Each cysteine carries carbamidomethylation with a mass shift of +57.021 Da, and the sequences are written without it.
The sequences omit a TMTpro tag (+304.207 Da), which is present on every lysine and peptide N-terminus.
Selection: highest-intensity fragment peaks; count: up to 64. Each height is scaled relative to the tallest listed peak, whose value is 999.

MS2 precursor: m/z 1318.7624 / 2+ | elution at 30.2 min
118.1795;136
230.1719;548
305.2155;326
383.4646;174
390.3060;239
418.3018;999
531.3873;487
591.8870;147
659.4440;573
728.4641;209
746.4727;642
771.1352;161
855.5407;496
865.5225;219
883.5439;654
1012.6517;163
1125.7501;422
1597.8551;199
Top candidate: LIQSHPESAEDLKEK, 99%
Formula: C98[13C]21H197N23[15N]6O36; Theoretical neutral mass: 2635.5003 Da; Bond coverage: 7 of 14; From protein: Spectrin alpha chain, non-erythrocytic 1 (Sptan1, P16546); Taxon: Mus musculus
Peak assignments: 305.22 [cleaved tag], 390.31 [a1], 418.30 [b1], 531.39 [b2], 659.44 [b3], 728.46 [b4-H2O], 746.47 [b4], 855.54 [a5], 865.52 [b5-H2O], 883.54 [b5], 1012.65 [y3], 1125.75 [y4]

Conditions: This sample is of Mus musculus origin. Sample conditions: material: medial prefrontal cortex. Proteins were digested with trypsin. Note that the instrument was Orbitrap Fusion Lumos.